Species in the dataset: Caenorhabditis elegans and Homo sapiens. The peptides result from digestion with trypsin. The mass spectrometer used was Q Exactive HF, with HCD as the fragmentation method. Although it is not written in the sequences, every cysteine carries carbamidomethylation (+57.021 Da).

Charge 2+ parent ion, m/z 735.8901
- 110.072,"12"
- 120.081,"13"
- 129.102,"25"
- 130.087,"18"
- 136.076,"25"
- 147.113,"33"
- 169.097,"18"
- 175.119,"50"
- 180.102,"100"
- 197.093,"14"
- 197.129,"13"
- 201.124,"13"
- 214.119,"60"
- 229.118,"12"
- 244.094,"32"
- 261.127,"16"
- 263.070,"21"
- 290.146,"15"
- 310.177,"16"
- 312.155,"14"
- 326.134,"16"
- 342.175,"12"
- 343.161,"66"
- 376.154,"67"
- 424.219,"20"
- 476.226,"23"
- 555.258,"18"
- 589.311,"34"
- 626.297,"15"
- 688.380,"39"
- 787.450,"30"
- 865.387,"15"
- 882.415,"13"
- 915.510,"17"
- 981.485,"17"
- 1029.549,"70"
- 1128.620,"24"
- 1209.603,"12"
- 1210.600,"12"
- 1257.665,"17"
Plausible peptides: {"VNEVNQVVLWDR": "99%"}
Error: +2.0 ppm; Matched intensity: 53%; Bond coverage: 10 of 11; Source protein: Signal peptidase complex subunit 3 (spcs-3, P34525); Position in protein: 97-108; Neutral mass: 1469.766 Da; Order taken from the database: V1-N2
Annotated peaks:
175.119  y1
197.093  b2-NH3
201.124  internal EV-CO
214.119  b2
229.118  internal EV
244.094  internal NE
290.146  y2
326.134  b3-NH3
342.175  internal VNQ
343.161  b3
424.219  b4-H2O
476.226  y3
589.311  y4
688.380  y5
787.450  y6
915.510  y7
1029.549  y8
1128.620  y9
1257.665  y10
Apparently also in the isolation window: LM(ox)DLVQQAMNYK (2+), giving y1 147.113, b2 261.127, y2 310.177, b3 376.154, y4 555.258, y5 626.297, y7 882.415, y8 981.485, y10 1209.603